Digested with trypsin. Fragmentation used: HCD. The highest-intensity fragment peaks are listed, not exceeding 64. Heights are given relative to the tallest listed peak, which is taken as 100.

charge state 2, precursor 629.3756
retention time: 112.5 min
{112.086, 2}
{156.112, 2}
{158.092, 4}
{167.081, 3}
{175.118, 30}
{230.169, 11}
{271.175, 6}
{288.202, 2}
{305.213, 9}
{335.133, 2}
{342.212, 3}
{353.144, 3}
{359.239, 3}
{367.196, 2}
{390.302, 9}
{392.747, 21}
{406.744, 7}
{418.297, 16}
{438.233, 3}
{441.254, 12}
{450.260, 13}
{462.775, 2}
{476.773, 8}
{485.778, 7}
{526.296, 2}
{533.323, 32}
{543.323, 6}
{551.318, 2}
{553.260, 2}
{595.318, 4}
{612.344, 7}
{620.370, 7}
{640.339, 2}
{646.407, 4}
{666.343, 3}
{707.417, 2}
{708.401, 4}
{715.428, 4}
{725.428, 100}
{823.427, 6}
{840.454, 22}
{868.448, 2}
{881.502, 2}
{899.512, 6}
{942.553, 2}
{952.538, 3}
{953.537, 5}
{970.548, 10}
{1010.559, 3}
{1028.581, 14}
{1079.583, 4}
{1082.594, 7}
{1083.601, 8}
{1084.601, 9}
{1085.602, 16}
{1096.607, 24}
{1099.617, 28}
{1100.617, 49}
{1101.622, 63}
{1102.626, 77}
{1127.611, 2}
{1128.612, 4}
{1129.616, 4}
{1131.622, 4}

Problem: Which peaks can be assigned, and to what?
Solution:
mz,ion
175.118,y1+
288.202,y2+
359.239,y3+
543.323,y5+
612.344,y6+
725.428,y7+
840.454,y8+
418.297,b1+
533.323,b2+
646.407,b3+
715.428,b4+
899.512,b6+
970.548,b7+
158.092,y1-NH3+
271.175,y2-NH3+
342.212,y3-NH3+
526.296,y5-NH3+
595.318,y6-NH3+
707.417,y7-H2O+
708.401,y7-NH3+
823.427,y8-NH3+
881.502,b6-H2O+
952.538,b7-H2O+
390.302,a1+
942.553,a7+
620.370,precursor-H2O++
167.081,int(S[Dehydrated]P)
367.196,int(IS[Dehydrated]PS)
112.086,immonium R-NH3
305.213,intact tag

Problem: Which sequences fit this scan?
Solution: [TMTpro]-IDIS[Dehydrated]PSALR (90%)

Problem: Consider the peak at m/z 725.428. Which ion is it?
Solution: Peak m/z 725.428 -> y7+: the last 7 residues (ISPSALR), charge 1+.

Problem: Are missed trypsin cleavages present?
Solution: Zero missed sites.

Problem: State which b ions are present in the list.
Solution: b1, b2, b3, b4, b6 and b7.